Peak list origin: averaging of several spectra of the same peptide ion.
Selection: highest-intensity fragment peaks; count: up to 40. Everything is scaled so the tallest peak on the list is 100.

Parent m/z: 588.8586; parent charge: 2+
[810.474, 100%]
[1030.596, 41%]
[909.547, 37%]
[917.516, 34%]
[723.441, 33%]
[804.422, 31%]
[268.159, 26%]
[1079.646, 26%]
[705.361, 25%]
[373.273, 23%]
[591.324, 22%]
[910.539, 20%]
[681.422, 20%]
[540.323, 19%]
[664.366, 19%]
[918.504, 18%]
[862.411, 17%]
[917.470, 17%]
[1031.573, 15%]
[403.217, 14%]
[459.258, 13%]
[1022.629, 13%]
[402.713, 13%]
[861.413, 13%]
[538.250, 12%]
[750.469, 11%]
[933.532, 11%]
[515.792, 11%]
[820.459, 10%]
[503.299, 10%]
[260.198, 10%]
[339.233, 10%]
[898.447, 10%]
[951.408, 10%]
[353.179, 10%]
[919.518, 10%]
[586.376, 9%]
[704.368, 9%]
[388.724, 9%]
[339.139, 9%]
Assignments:
y2 +LK	260.198
y3 +L	373.273
y5 +NV	586.376
y6 +H	723.441
y7 +S	810.474
y8 +V	909.547
y9 +L	1022.629
y10 +G	1079.646
y10 2+	540.323
b3 +PGL	268.159
b6 +VSH	591.324
b7 +N	705.361
b7 2+	353.179
b8 +V	804.422
b8 2+	402.713
b9 +L	917.516
b9 2+	459.258
b10 +L	1030.596
b10 2+	515.792
y9-NH3 2+	503.299
internal SHN	339.139
y8 13C	910.539
Match: PGLVSHNVLLK
ID confidence: 0.99
Other candidates: none close
Modifications: none; Molecular formula: C54H93N15O14; Share of listed intensity explained: 70%; Bonds covered: 10 of 10; Order taken from the database: none

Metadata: The sample was taken from Zea mays. Spectra were acquired by CID fragmentation.